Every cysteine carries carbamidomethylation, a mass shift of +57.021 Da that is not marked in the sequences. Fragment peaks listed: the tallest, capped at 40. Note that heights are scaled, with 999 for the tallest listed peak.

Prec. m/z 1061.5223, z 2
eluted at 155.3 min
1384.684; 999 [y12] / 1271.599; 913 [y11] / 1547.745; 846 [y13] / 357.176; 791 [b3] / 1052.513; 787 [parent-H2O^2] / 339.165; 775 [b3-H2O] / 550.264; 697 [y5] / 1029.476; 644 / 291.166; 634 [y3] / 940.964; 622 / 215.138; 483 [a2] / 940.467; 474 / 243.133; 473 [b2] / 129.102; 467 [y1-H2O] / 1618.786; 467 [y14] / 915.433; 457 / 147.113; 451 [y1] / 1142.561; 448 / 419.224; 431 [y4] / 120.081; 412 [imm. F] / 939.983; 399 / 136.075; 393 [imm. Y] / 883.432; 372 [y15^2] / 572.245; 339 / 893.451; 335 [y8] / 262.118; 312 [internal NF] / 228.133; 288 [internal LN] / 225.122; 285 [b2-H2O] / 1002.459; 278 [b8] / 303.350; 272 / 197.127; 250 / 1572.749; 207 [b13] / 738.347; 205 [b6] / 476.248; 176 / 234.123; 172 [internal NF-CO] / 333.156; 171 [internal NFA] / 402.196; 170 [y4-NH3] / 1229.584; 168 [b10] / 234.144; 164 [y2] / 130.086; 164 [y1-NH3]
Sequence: ELNFAYLEINPFVMQGSK with a sodium ion in place of a proton (+21.982 Da) (unlocalised), 90%
Neutral mass: 2121.030 Da

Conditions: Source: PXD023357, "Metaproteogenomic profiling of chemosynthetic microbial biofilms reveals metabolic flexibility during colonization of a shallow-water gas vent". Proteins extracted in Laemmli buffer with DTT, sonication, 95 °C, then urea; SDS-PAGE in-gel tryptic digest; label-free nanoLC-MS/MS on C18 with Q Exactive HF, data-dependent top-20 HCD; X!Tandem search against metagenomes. The sample: organism: microbial mat metagenome (Epsilon- and Gammaproteobacteria); material: filamentous microbial biofilm; setting: shallow-water marine gas vent, about 3 m depth; extract: total protein, Laemmli buffer and urea, in-gel trypsin digest; method: label-free nanoLC-MS/MS, C18, Q Exactive HF, data-dependent acquisition. Protein digestion was performed with trypsin.